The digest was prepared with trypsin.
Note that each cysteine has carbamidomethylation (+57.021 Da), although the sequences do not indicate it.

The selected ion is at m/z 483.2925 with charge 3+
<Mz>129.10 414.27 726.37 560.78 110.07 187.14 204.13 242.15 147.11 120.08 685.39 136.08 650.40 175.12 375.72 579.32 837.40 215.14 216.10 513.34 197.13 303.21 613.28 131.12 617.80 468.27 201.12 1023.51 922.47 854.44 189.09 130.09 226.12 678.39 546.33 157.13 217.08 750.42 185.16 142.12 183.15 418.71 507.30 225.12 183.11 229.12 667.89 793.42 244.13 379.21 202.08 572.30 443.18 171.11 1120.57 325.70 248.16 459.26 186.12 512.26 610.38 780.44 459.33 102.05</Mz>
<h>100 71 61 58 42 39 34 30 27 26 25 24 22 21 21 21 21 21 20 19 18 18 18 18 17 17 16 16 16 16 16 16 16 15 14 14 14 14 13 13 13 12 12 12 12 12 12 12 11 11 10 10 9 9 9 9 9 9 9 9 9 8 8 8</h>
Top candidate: LDKTNIIHVPIGK
Estimated probability: 99%
Modified residues: none; Precursor error: -0.1 ppm; Explained intensity: 37%; Cleavages seen: 10 of 12; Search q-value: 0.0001; Order not shown by the fragments: T4-N5, P10-I11
Interpreted peaks: Imm-H 110.07; y1-H2O 129.10; y1-NH3 130.09; y1 147.11; y2-H2O 186.12; a2 201.12; y2 204.13; b2 229.12; y6^2 325.70; y4 414.27; b8^2 468.27; y5 513.34; y10^2 546.33; b5 572.30; y11^2 610.38; y6 650.40; y12^2 667.89; b6 685.39
Likely co-fragmented peptide: LTNPTEDVFEKR/3 at m/z 483.58, with y1 175.12; b2 215.14; y2 303.21; y4 579.32; y5 678.39; y6 793.42; y7 922.47; y8 1023.51; y9 1120.57